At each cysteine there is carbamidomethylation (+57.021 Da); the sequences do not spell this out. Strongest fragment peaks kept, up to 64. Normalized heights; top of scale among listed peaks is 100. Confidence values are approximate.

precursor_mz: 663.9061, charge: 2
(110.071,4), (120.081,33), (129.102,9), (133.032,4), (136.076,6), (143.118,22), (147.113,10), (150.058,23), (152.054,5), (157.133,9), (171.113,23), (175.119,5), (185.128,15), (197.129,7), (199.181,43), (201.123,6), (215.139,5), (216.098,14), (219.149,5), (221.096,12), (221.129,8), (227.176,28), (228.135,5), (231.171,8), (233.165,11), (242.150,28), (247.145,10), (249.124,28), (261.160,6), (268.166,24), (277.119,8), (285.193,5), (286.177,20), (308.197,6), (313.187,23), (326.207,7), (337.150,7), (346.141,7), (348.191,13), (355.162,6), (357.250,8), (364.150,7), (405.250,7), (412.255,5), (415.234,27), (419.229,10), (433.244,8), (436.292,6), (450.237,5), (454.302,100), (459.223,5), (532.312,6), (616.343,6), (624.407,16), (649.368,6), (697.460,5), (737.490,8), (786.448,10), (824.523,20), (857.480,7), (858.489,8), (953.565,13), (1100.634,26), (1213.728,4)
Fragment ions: immonium F 120.081, y1-H2O 129.102, y1 147.113, a2 199.181, b2 227.176, int GLP 268.166, int LPP 308.197, int FES-H2O 346.141, y3 357.250, int FES 364.150, y4-H2O 436.292, y4 454.302, y6 624.407, y7 737.490, y8 824.523, y9 953.565, y10 1100.634, y11 1213.728
Best hit: ILFESLGLPPLK - near certain
PTMs: none
Chemical formula: C65H107N13O16
Error: +1.3 ppm
Matched intensity: 44%
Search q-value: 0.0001
Taxon: Dehalobacter restrictus

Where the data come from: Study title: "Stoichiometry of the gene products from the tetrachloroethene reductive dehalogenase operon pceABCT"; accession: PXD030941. Taxon: Dehalobacter restrictus. The sample was digested using trypsin. These are HCD spectra acquired on Orbitrap Exploris 480.